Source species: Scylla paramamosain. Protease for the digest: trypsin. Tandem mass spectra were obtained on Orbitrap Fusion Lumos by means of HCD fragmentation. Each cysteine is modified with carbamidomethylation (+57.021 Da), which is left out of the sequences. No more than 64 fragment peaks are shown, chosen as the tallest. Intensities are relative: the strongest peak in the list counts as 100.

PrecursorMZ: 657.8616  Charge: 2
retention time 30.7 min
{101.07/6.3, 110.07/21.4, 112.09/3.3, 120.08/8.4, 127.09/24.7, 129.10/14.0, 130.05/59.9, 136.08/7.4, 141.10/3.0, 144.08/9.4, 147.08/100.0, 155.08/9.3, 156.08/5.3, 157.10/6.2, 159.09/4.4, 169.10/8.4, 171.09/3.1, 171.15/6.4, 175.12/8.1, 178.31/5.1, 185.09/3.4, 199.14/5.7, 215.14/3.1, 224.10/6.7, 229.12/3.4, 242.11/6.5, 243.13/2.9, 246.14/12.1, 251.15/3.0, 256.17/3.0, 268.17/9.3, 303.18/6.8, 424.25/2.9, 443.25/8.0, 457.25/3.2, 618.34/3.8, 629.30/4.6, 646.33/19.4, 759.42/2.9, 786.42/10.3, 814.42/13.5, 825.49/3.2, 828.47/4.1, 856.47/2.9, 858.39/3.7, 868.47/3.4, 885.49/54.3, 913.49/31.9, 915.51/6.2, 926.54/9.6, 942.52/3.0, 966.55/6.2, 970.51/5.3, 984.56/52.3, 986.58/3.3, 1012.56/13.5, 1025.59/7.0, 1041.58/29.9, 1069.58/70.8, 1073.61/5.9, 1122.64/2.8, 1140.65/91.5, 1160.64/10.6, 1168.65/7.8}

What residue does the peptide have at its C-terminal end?
Glutamine [Q].

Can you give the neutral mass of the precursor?
By the relation M = (m/z − 1.00728) × 2, M is 1313.709 Da.

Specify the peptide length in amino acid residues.
It has 13 residues.

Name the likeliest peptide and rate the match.
GPSFTRPAVVGVQ
Probability correct: 99%
Lower-ranked matches: none close

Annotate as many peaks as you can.
imm. Q 101.07, imm. R-NH3 112.09, imm. F 120.08, a2+ 127.09, internal VG-CO 129.10, y1-NH3+ 130.05, internal PA-CO 141.10, y1+ 147.08, b2+ 155.08, internal VG 157.10, internal PA 169.10, internal VV-CO 171.15, internal PS 185.09, internal VV 199.14, b3-H2O+ 224.10, y2-NH3+ 229.12, b3+ 242.11, y2+ 246.14, internal VVG 256.17, internal PAV 268.17, internal PAVVG 424.25, b9++ 457.25, a6+ 618.34, b6-NH3+ 629.30, b6+ 646.33, a8+ 786.42, b8+ 814.42, y8+ 825.49, a9+ 885.49, b9+ 913.49, y9+ 926.54, a10+ 984.56, b10+ 1012.56, a11+ 1041.58, b11+ 1069.58, y10+ 1073.61, a12+ 1140.65, y11+ 1160.64, b12+ 1168.65

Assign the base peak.
The annotation at m/z 147.08 is y1+, which stands for the last residue (Q), charge 1+.

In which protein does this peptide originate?
Uncharacterized protein (O3P69_007563, A0AAW0UYQ3), residues 37 to 49; number of other genes with the same peptide: 1.

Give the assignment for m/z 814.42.
m/z: 814.42 | Ion: b8+ | Description: the first 8 residues (GPSFTRPA), charge 1+